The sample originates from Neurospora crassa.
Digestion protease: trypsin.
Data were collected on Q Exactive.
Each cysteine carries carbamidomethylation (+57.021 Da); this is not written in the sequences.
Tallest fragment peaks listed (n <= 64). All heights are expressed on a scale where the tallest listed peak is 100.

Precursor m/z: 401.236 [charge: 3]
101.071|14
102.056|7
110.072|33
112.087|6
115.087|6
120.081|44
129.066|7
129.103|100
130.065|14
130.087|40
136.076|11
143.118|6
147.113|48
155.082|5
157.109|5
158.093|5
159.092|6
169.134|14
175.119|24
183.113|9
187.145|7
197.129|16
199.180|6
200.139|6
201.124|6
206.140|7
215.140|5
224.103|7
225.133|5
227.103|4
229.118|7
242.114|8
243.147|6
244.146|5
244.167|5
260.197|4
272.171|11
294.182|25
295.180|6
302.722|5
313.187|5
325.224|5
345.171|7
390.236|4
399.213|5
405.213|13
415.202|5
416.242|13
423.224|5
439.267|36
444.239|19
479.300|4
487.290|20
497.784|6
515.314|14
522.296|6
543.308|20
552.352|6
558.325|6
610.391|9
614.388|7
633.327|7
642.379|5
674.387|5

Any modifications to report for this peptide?
No reportable modification.

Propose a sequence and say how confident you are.
GGKPVIQVEFK
How sure: 0.99
Close rivals: none in contention

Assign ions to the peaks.
mz,ion
147.11,y1 +K
294.18,y2 +F
423.22,y3 +E
522.30,y4 +V
243.15,b3 +GGK
439.27,b5 +PV
552.35,b6 +I
129.10,y1-H2O
130.09,y1-NH3
405.21,y3-H2O
633.33,y5-NH3
225.13,b3-H2O
325.22,internal KPV
101.07,Q immonium
102.06,E immonium
120.08,F immonium